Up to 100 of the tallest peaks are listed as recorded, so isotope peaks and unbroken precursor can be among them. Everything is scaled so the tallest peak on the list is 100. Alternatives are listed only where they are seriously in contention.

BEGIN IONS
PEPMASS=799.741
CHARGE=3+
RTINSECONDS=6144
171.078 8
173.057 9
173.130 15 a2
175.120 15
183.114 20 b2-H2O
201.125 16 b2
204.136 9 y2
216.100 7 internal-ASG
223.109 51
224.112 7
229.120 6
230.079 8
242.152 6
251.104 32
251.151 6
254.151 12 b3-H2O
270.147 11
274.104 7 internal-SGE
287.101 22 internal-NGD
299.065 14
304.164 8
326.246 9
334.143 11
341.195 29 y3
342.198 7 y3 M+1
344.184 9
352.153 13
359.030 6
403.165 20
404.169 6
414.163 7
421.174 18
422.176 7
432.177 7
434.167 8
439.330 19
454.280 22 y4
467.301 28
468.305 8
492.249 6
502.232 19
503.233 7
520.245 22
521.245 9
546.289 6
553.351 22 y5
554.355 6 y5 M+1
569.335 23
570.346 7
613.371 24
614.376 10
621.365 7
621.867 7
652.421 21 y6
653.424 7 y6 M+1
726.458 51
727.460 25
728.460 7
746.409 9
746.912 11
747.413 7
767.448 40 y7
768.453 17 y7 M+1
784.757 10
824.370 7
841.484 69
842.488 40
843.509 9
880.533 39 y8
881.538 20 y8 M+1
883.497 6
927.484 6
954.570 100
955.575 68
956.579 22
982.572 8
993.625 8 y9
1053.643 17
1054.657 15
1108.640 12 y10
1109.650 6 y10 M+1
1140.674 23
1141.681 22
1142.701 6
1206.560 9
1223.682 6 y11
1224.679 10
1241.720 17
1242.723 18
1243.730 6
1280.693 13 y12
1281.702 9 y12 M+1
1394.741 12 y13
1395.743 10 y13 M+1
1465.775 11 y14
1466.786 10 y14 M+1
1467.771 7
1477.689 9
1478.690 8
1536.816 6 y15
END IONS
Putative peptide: ISASGESQTAANGDDIIDVVLHGK (near certain, 98%)
Modified residues: none
Theoretical neutral mass: 2396.1819 Da
Matched intensity: 28%
Neutral mass: 2396.201 Da
Residues the ladder does not order: I1-S2, A3-T9, G23-K24

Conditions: Species listed for the study: Ixodes scapularis and Oryctolagus cuniculus. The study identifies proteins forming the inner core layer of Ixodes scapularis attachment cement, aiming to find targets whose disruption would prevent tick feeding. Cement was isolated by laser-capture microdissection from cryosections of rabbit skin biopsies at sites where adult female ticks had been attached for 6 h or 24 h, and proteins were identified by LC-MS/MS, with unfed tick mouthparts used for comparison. Sample conditions: extract: urea protein extract, trypsin digest. The peptides come from proteins digested with trypsin. MS used: Q Exactive HF.